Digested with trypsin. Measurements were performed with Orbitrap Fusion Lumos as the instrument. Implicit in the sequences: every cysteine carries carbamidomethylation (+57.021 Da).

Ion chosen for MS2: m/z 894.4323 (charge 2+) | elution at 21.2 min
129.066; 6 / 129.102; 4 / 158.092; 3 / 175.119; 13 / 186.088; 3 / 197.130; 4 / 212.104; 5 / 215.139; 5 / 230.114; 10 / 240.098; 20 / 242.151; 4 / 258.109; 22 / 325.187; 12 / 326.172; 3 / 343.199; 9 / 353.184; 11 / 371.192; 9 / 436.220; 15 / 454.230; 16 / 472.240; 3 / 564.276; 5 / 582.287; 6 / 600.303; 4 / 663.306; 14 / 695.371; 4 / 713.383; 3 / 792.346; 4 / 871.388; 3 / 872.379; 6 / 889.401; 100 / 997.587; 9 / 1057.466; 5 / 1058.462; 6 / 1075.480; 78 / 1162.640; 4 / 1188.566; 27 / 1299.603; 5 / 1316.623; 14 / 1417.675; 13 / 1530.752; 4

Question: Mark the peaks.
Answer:
| m/z | ion |
|---|---|
| 175.119 | y1 +R |
| 663.306 | y6 |
| 792.346 | y7 +E |
| 889.401 | y8 +P |
| 1075.480 | y9 +W |
| 1188.566 | y10 +I |
| 1316.623 | y11 +Q |
| 1417.675 | y12 +T |
| 1530.752 | y13 +L |
| 258.109 | b2 +EQ |
| 371.192 | b3 +L |
| 472.240 | b4 +T |
| 600.303 | b5 +Q |
| 713.383 | b6 +I |
| 158.092 | y1-17 |
| 871.388 | y8-18 |
| 872.379 | y8-17 |
| 1057.466 | y9-18 |
| 1058.462 | y9-17 |
| 240.098 | b2-18 |
| 353.184 | b3-18 |
| 454.230 | b4-18 |
| 582.287 | b5-18 |
| 695.371 | b6-18 |
| 230.114 | a2 |
| 343.199 | a3 |
| 186.088 | NA internal |
| 197.130 | LT-18 internal |
| 215.139 | LT internal |
| 242.151 | QL internal |

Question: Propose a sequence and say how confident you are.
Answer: EQLTQIWPESSNAER [99%]

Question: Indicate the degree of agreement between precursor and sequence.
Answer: The expected m/z is 894.4316, making the error +0.8 ppm.